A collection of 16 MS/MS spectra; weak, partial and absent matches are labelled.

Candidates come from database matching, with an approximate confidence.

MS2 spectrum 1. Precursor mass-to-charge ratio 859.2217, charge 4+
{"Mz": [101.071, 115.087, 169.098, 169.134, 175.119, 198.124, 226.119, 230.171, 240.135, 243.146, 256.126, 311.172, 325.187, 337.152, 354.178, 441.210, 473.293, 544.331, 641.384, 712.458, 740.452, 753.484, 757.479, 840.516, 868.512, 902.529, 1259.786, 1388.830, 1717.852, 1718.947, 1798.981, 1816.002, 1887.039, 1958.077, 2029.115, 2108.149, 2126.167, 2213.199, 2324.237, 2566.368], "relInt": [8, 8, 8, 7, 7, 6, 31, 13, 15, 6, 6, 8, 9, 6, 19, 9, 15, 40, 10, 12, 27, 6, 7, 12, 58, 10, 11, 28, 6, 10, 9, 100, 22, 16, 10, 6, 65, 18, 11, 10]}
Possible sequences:
  DK[TMT6plex]APVQPQQSPAAAPGGTDEK[TMT6plex]PSGK[TMT6plex]ER (probable)
  K[TMT6plex]DAPVQPQQSPAAAPGGTDEK[TMT6plex]PSGK[TMT6plex]ER (unlikely)
Mods: a TMT 6/10/11-plex tag on K2, a TMT 6/10/11-plex tag on K21 and a TMT 6/10/11-plex tag on K25; Chemical formula: C139[13C]12H248N39[15N]3O48; Precursor mass error: +0.2 ppm; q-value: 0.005
Peaks accounted for for the first candidate: y1 +R (175.119), y6 (902.529), y7 +K[TMT6plex] (1259.786), y8 +E (1388.830), y12 (1718.947), y13 +P (1816.002), y14 +A (1887.039), y15 +A (1958.077), y16 +A (2029.115), y17 +P (2126.167), y18 +S (2213.199), y21 +PQQ (2566.368), b2 +DK[TMT6plex] (473.293), b3 +A (544.331), b4 +P (641.384), b5 +V (740.452), b6 +Q (868.512), y13-17 (1798.981), y17-18 (2108.149), y19-17 (2324.237), a5 (712.458), a6 (840.516), int. AP (169.098), int. QP-28 (198.124), int. QP (226.119), int. PAA (240.135), int. PAAA (311.172), int. PVQ (325.187), int. QPQ (354.178), int. PQQS (441.210), imm. Q (101.071), whole tag (230.171)

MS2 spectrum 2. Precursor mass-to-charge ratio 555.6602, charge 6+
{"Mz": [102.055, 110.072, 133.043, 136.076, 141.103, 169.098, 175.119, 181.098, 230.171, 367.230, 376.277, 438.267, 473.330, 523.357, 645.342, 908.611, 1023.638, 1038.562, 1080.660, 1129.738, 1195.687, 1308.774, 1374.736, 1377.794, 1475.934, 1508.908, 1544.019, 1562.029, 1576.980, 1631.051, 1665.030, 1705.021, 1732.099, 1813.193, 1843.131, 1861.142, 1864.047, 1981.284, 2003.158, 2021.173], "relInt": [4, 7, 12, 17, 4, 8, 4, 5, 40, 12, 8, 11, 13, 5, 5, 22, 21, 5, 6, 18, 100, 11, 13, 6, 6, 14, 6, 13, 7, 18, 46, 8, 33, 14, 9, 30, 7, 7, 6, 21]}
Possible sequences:
  [TMT6plex]-HALK[TMT6plex]N[Deamidated]GDIC[Carbamidomethyl]ETSGK[TMT6plex]PK[TMT6plex]TTPK[TMT6plex] (confident)
Mods: a TMT 6/10/11-plex tag on the N-terminus, a TMT 6/10/11-plex tag on K4, deamidation on N5, carbamidomethylation on C9, a TMT 6/10/11-plex tag on K14, a TMT 6/10/11-plex tag on K16 and a TMT 6/10/11-plex tag on K20; Chemical formula: C132[13C]20H255N32[15N]5O42S; Precursor mass error: -0.7 ppm; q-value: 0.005
Peaks accounted for: y1 +K[TMT6plex] (376.277), y2 +P (473.330), y6 (1129.738), y8 +GK[TMT6plex] (1544.019), y9 +S (1631.051), y10 +T (1732.099), y11 +E (1861.142), y12 +C[Carbamidomethyl] (2021.173), b1 +[TMT6plex]-H (367.230), b2 +A (438.267), b4 +LK[TMT6plex] (908.611), b5 +N[Deamidated] (1023.638), b6 +G (1080.660), b7 +D (1195.687), b8 +I (1308.774), y11-18 (1843.131), y12-18 (2003.158), a3 (523.357), int. K[TMT6plex]N[Deamidated]GD (645.342), imm. E (102.055), imm. H (110.072), imm. C(cam) (133.043), whole tag (230.171)

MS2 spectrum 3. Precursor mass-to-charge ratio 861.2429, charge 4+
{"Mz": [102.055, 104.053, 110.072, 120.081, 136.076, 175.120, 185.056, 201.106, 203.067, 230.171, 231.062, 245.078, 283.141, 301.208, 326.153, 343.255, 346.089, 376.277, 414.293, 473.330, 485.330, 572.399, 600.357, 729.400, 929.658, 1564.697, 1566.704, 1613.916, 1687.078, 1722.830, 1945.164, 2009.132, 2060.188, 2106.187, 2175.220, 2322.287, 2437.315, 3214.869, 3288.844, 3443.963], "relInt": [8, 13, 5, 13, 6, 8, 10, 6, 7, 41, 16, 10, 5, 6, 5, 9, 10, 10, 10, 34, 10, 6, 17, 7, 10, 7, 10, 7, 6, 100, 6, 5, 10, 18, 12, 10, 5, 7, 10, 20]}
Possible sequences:
  MPPPANLPSLK[TMT6plex]AENK[TMT6plex]GNDPNVNIVPK[TMT6plex] (possible)
Peaks accounted for: y1 +K[TMT6plex] (376.277), y2 +P (473.330), y3 +V (572.399), b3 +MPP (326.153), a2 (201.106), imm. E (102.055), imm. M (104.053), whole tag (230.171)

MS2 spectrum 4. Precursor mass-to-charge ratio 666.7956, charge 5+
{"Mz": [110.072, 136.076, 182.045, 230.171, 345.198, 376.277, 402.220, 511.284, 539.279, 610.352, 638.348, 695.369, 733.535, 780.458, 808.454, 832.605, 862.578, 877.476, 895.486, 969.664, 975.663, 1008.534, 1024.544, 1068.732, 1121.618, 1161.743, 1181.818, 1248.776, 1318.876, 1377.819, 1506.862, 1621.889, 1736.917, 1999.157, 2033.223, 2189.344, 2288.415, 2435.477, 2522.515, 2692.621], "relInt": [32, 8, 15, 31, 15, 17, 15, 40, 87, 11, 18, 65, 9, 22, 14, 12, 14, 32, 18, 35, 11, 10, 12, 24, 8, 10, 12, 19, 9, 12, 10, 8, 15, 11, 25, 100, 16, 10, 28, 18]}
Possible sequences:
  [TMT6plex]-N[Deamidated]GHVGISFVPK[TMT6plex]ETGEHLVHVK[TMT6plex]K[TMT6plex] (confident)
Mods: a TMT 6/10/11-plex tag on the N-terminus, deamidation on N1, a TMT 6/10/11-plex tag on K11, a TMT 6/10/11-plex tag on K21 and a TMT 6/10/11-plex tag on K22; Chemical formula: C141[13C]16H253N35[15N]4O39; Precursor mass error: -0.4 ppm; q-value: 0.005
Peaks accounted for: y1 +K[TMT6plex] (376.277), y2 +K[TMT6plex] (733.535), y3 +V (832.605), y4 +H (969.664), y5 +V (1068.732), y6 +L (1181.818), y7 +H (1318.876), y13 (2189.344), y14 +V (2288.415), y15 +F (2435.477), y16 +S (2522.515), y18 +GI (2692.621), b1 +[TMT6plex]-N[Deamidated] (345.198), b2 +G (402.220), b3 +H (539.279), b4 +V (638.348), b5 +G (695.369), b6 +I (808.454), b7 +S (895.486), b7-18 (877.476), b8-18 (1024.544), a3 (511.284), a4 (610.352), a6 (780.458), imm. H (110.072), whole tag (230.171)

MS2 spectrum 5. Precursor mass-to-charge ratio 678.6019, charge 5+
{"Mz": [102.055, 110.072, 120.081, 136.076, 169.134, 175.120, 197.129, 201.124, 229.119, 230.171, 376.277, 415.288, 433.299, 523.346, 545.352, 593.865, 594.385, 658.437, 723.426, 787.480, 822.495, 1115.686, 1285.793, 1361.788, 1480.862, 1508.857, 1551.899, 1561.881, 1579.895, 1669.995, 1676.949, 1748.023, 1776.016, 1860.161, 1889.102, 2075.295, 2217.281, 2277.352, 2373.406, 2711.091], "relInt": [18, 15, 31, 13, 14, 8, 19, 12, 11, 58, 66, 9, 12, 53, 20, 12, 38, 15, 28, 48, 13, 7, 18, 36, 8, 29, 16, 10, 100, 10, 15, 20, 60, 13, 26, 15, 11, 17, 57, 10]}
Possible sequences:
  [TMT6plex]-TITLEVEPSDTIENVK[TMT6plex]AK[TMT6plex]IQDK[TMT6plex] via the M+1 peak (probable)
Mods: a TMT 6/10/11-plex tag on the N-terminus, a TMT 6/10/11-plex tag on K16, a TMT 6/10/11-plex tag on K18 and a TMT 6/10/11-plex tag on K22; Chemical formula: C139[13C]16H263N31[15N]4O47; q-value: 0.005
Peaks accounted for: y1 +K[TMT6plex] (376.277), y10 (1860.161), y15 (2373.406), b3 +[TMT6plex]-TIT (545.352), b4 +L (658.437), b5 +E (787.480), imm. E (102.055), whole tag (230.171)

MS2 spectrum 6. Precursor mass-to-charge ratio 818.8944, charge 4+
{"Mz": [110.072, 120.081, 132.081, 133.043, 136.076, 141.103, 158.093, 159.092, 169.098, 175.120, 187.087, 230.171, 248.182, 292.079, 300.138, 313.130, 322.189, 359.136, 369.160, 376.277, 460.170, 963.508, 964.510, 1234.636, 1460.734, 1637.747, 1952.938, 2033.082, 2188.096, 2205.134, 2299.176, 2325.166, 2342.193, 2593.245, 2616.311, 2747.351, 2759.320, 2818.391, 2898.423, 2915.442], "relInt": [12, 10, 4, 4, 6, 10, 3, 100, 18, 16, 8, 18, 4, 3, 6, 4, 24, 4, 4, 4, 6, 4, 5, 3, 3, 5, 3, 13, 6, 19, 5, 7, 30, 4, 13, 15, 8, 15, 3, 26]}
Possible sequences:
  DGWPAMC[Carbamidomethyl]IHGDK[TMT6plex]SQPERDWVLNEFR (probable)
Mods: carbamidomethylation on C7 and a TMT 6/10/11-plex tag on K12; Chemical formula: C141[13C]4H215N40[15N]O42S2; Precursor mass error: -0.3 ppm; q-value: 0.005
Peaks accounted for: y1 +R (175.120), y2 +F (322.189), y7 (963.508), y9 +RD (1234.636), y11 +PE (1460.734), y14 +K[TMT6plex]SQ (2033.082), y16 +GD (2205.134), y17 +H (2342.193), b3 +DGW (359.136), y1-17 (158.093), y16-17 (2188.096), y17-17 (2325.166), int. PA-28 (141.103), int. PA (169.098), int. MC[Carbamidomethyl] (292.079), int. PAM (300.138), int. PAMC[Carbamidomethyl] (460.170), imm. H (110.072), imm. F (120.081), imm. C(cam) (133.043), imm. W (159.092), whole tag (230.171)

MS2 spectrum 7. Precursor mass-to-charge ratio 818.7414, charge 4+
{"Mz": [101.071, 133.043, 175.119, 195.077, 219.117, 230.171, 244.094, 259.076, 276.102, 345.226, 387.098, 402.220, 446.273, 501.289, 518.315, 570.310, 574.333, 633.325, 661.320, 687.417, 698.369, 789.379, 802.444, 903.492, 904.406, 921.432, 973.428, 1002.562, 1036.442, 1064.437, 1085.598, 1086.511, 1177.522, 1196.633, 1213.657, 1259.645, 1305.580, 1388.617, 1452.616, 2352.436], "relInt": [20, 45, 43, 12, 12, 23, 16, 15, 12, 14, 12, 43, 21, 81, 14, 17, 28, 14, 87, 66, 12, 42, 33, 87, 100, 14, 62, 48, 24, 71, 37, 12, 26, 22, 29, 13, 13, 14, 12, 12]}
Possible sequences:
  [TMT6plex]-IGNFIVK[TMT6plex]K[TMT6plex]PMVLGHEASGTVEK[TMT6plex] via the M+1 peak (possible)
Peaks accounted for: y4-18 (687.417), y7-17 (903.492), whole tag (230.171)

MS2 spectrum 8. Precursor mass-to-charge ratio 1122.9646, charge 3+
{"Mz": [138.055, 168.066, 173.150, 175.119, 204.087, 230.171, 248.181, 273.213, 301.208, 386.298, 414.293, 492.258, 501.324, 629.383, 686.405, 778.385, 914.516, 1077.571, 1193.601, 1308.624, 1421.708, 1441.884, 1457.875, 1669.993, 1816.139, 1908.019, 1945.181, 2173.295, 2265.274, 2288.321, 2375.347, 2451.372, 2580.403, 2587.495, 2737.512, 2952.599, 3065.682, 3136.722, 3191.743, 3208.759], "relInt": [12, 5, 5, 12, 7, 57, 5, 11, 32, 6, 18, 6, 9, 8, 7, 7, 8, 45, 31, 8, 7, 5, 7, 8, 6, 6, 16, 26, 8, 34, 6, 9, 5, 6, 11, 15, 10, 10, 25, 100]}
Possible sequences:
  [TMT6plex]-ALSQGVESVK[TMT6plex]K[TMT6plex]EIDDSVLGQTGPYR via the M+3 peak (probable)
Mods: a TMT 6/10/11-plex tag on the N-terminus, a TMT 6/10/11-plex tag on K10 and a TMT 6/10/11-plex tag on K11; Chemical formula: C139[13C]12H250N35[15N]3O47
Peaks accounted for: y1 +R (175.119), y4 +GPY (492.258), y7 +GQT (778.385), y10 +SVL (1077.571), b1 +[TMT6plex]-A (301.208), b2 +L (414.293), b3 +S (501.324), b4 +Q (629.383), b5 +G (686.405), b7 +VE (914.516), b10 +SVK[TMT6plex] (1457.875), a1 (273.213), a2 (386.298), whole tag (230.171)

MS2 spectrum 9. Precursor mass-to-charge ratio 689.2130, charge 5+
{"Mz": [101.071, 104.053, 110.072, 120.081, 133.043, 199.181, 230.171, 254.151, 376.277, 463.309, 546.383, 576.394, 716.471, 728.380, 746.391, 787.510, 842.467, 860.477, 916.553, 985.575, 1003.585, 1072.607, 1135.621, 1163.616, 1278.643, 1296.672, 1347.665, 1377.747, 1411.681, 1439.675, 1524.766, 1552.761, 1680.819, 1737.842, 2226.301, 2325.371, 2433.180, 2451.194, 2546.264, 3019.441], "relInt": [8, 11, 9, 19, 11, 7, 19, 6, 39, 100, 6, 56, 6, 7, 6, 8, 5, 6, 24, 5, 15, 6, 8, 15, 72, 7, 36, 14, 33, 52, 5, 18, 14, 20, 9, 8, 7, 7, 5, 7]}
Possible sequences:
  [TMT6plex]-SEEIPK[TMT6plex]PSK[TMT6plex]DGVTVAVISGEALGIK[TMT6plex] via the M+1 peak (probable)
Mods: a TMT 6/10/11-plex tag on the N-terminus, a TMT 6/10/11-plex tag on K6, a TMT 6/10/11-plex tag on K9 and a TMT 6/10/11-plex tag on K25; Chemical formula: C143[13C]16H270N32[15N]4O46; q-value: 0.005
Peaks accounted for: y1 +K[TMT6plex] (376.277), y3 +GI (546.383), b15 (2226.301), b16 +V (2325.371), whole tag (230.171)

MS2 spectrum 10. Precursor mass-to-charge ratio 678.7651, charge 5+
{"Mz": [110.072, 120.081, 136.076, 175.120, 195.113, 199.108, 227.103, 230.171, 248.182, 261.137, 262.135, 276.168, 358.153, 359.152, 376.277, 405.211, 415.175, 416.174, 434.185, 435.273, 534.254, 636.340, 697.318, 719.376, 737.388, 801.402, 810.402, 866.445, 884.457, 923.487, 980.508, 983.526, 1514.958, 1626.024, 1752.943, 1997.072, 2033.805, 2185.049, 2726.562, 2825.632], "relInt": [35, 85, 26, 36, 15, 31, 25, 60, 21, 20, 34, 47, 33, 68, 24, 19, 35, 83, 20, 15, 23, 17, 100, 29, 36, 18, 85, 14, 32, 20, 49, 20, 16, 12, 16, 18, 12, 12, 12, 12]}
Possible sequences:
  [TMT6plex]-FMQTFVLAPEGSVANK[TMT6plex]FYVHNDIFR via the M+1 peak (probable)
Mods: a TMT 6/10/11-plex tag on the N-terminus and a TMT 6/10/11-plex tag on K16; Chemical formula: C153[13C]8H240N36[15N]2O40S; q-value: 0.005
Peaks accounted for: y1 +R (175.120), y3 +IF (435.273), y6 +HND (801.402), y12 (1752.943), b3 +[TMT6plex]-FMQ (636.340), b4 +T (737.388), b5 +F (884.457), b6 +V (983.526), b4-18 (719.376), b5-18 (866.445), imm. H (110.072), imm. F (120.081), imm. Y (136.076), whole tag (230.171)

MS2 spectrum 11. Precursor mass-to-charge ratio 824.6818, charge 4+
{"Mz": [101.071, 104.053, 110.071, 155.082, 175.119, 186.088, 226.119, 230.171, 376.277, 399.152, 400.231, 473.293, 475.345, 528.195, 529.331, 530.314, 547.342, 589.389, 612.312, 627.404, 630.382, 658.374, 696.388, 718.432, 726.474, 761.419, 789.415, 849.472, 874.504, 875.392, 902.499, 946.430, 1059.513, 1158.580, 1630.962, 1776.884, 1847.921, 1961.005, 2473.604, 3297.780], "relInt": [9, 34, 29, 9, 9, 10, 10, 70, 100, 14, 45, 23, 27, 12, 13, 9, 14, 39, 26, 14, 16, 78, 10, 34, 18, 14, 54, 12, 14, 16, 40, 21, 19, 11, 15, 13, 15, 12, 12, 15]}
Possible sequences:
  K[TMT6plex]DGQMLPGEDEPLHALVTANTMENVK[TMT6plex] (confident)
Mods: a TMT 6/10/11-plex tag on K1 and a TMT 6/10/11-plex tag on K26; Chemical formula: C136[13C]8H237N35[15N]2O46S2; Precursor mass error: -0.4 ppm; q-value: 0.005
Peaks accounted for: y1 +K[TMT6plex] (376.277), y2 +V (475.345), y3 +N (589.389), y4 +E (718.432), y5 +M (849.472), b2 +K[TMT6plex]D (473.293), b3 +G (530.314), b4 +Q (658.374), b5 +M (789.415), b6 +L (902.499), b14 (1776.884), b15 +A (1847.921), b16 +L (1961.005), a4 (630.382), a5 (761.419), a6 (874.504), int. PG (155.082), int. GQ (186.088), int. PGED (399.152), int. PGEDE (528.195), imm. Q (101.071), imm. M (104.053), imm. H (110.071), whole tag (230.171)

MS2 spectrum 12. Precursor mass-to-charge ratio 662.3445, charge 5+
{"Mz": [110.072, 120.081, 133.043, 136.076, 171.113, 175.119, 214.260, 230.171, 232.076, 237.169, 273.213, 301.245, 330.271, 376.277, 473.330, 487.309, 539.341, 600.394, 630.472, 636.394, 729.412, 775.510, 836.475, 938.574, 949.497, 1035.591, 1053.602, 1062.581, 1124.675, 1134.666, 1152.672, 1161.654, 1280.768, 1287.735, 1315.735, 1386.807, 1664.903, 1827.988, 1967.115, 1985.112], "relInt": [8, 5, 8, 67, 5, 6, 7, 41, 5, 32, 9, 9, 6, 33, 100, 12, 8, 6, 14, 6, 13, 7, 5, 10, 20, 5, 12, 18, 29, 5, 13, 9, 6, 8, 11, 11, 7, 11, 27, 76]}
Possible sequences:
  K[TMT6plex]EGGQYGLVAAC[Carbamidomethyl]AAGGQGHAM[Oxidation]IVEAYPK[TMT6plex] (likely)
  [TMT6plex]-KEGGQYGLVAAC[Carbamidomethyl]AAGGQGHAM[Oxidation]IVEAYPK[TMT6plex] (unlikely)
Peaks accounted for for the first candidate: y1 +K[TMT6plex] (376.277), y2 +P (473.330), y2(2+) (237.169), y3 +Y (636.394), y5 +EA (836.475), b2 +K[TMT6plex]E (487.309), b5 +GGQ (729.412), b7 +YG (949.497), b8 +L (1062.581), b9 +V (1161.654), a1 (330.271), int. GL (171.113), int. AC[Carbamidomethyl] (232.076), imm. H (110.072), imm. C(cam) (133.043), imm. Y (136.076), whole tag (230.171)

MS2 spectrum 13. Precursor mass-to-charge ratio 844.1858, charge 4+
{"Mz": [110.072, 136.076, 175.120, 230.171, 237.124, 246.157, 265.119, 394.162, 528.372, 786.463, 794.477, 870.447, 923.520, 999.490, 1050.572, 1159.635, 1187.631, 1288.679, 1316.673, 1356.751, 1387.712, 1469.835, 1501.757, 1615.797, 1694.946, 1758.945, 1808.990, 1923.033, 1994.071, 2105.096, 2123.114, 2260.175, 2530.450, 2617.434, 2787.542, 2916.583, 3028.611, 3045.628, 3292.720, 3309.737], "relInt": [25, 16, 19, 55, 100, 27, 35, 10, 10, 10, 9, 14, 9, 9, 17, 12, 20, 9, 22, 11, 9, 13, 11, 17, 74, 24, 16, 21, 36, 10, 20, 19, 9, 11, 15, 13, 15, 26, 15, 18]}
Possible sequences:
  TYEEGLK[TMT6plex]HEANNPQLK[TMT6plex]EGLQNM[Oxidation]EAR (probable)
  TYEEGLK[TMT6plex]HEANNP[Oxidation]QLK[TMT6plex]EGLQNMEAR (unlikely)
Mods: a TMT 6/10/11-plex tag on K7, a TMT 6/10/11-plex tag on K16 and oxidation on M22; Chemical formula: C138[13C]8H235N39[15N]2O48S; Precursor mass error: +0.1 ppm; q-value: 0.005
Peaks accounted for for the first candidate: y1 +R (175.120), y2 +A (246.157), y13 (1758.945), b2 +TY (265.119), b3 +E (394.162), b7 (1050.572), b8 +H (1187.631), b9 +E (1316.673), b10 +A (1387.712), b11 +N (1501.757), b12 +N (1615.797), y8-64 (870.447), y9-64 (999.490), y10-64 (1356.751), y11-64 (1469.835), y13-64 (1694.946), y14-64 (1808.990), y15-64 (1923.033), y16-64 (1994.071), y17-64 (2123.114), y18-64 (2260.175), y19-64 (2617.434), y21-64 (2787.542), y22-64 (2916.583), y23-64 (3045.628), a2 (237.124), a8 (1159.635), a9 (1288.679), int. GLK[TMT6plex] (528.372), imm. H (110.072), imm. Y (136.076), whole tag (230.171)

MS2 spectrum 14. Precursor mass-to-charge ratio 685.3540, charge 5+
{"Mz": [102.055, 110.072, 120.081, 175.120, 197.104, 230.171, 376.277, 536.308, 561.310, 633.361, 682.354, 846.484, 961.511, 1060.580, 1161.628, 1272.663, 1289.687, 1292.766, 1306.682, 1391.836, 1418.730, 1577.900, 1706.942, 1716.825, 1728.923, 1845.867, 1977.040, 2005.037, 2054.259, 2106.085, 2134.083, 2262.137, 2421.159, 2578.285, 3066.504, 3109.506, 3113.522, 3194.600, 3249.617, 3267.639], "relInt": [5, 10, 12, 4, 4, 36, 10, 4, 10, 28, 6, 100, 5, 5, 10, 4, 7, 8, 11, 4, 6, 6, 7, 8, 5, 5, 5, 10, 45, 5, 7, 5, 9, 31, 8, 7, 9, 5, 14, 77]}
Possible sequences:
  [TMT6plex]-TTEINFK[TMT6plex]VGEEFEEQTVDGRPC[Carbamidomethyl]K[TMT6plex] and a sodium ion in place of a proton (+21.982 Da), position not fixed by the fragments (probable)
Peaks accounted for: y1 +K[TMT6plex] (376.277), y2 +C[Carbamidomethyl] (536.308), y3 +P (633.361), y5 +GR (846.484), y6 +D (961.511), y7 +V (1060.580), y8 +T (1161.628), y9 +Q (1289.687), y10 +E (1418.730), y13 +E[Cation:Na]FE (1845.867), b3 +[TMT6plex]-TTE (561.310), b7 (1292.766), b8 +V (1391.836), b10 +GE (1577.900), b11 +E[Cation:Na] (1728.923), b13 +FE (2005.037), b14 +E (2134.083), b15 +Q (2262.137), y9-17 (1272.663), a13 (1977.040), a14 (2106.085), imm. E (102.055), imm. F (120.081), whole tag (230.171)

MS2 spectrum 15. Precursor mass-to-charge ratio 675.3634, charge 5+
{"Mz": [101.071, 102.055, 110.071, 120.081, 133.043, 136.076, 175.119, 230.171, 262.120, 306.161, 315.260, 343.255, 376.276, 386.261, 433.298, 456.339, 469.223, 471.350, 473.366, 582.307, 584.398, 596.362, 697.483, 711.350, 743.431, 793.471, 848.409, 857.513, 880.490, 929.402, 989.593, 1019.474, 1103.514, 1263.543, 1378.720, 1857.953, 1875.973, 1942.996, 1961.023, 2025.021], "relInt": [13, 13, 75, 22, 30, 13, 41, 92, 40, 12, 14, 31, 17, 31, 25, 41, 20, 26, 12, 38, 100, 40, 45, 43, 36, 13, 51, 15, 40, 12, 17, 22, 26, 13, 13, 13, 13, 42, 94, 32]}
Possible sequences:
  LK[TMT6plex]TEGNEQM[Oxidation]K[TMT6plex]VENFEAAVHFYGK[TMT6plex] (probable)
Mods: a TMT 6/10/11-plex tag on K2, oxidation on M9, a TMT 6/10/11-plex tag on K10 and a TMT 6/10/11-plex tag on K23; Chemical formula: C143[13C]12H241N34[15N]3O44S; Precursor mass error: +0.4 ppm; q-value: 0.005
Peaks accounted for: y1 +K[TMT6plex] (376.276), y2 +G (433.298), y3 +Y (596.362), y4 +F (743.431), y5 +H (880.490), b2 +LK[TMT6plex] (471.350), imm. Q (101.071), imm. E (102.055), imm. H (110.071), imm. F (120.081), imm. Y (136.076), whole tag (230.171)

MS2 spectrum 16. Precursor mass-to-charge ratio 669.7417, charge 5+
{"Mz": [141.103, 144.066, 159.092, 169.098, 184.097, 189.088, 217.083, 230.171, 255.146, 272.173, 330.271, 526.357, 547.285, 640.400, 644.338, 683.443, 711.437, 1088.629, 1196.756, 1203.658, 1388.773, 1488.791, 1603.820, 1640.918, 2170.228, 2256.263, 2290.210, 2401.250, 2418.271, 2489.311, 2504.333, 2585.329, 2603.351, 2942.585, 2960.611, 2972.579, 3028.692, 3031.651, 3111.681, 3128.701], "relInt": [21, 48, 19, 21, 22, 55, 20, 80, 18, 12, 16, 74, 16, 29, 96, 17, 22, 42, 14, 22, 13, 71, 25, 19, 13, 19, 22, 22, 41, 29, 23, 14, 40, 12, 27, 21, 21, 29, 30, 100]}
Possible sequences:
  GNWEQPQNQNQTQHK[TMT6plex]QRPQATAEQIR (possible)
Peaks accounted for: imm. W (159.092), whole tag (230.171)

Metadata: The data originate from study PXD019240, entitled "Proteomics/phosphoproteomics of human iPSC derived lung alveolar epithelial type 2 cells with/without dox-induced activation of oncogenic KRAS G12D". Sample organism: Homo sapiens. Proteins were proteolysed with trypsin. Instrument of acquisition: Q Exactive HF-X. The software merged each recognised isotope cluster into one peak at charge 1.